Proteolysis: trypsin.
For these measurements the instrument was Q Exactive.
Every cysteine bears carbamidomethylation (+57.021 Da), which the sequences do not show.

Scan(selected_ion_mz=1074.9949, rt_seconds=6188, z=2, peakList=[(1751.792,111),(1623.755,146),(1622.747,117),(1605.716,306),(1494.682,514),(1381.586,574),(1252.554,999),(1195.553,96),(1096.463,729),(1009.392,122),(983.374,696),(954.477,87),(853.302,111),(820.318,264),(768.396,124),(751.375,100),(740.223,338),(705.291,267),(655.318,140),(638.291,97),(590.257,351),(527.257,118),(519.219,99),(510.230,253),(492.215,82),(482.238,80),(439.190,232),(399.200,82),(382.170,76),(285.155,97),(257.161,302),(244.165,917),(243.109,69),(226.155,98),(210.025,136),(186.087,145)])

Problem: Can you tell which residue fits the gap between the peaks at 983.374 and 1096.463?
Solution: Measured gap 113.089 versus residue mass 113.084: a match to leucine or isoleucine (L/I).

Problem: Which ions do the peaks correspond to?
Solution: 244.165 y_2 +PK; 519.219 y_4 +CD; 590.257 y_5 +A; 705.291 y_6 +D; 820.318 y_7 +D; 983.374 y_8 +Y; 1096.463 y_9 +I; 1195.553 y_10 +V; 1252.554 y_11 +G; 1381.586 y_12 +E; 1494.682 y_13 +L; 1622.747 y_14 +Q; 186.087 b_3 +AGG; 285.155 b_4 +V; 399.200 b_5 +N; 527.257 b_7 +GA; 655.318 b_8 +Q; 768.396 b_9 +L; 954.477 b_11 +EG; 226.155 y_2-H2O; 1605.716 y_14-NH3; 382.170 b_5-NH3; 439.190 b_6-NH3; 510.230 b_7-NH3; 638.291 b_8-NH3; 751.375 b_9-NH3; 257.161 a_4; 243.109 int. NGA; 1623.755 y_14 isotope

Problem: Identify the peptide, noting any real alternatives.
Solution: AGGVNGAQLEGVIYDDACDPK (99%)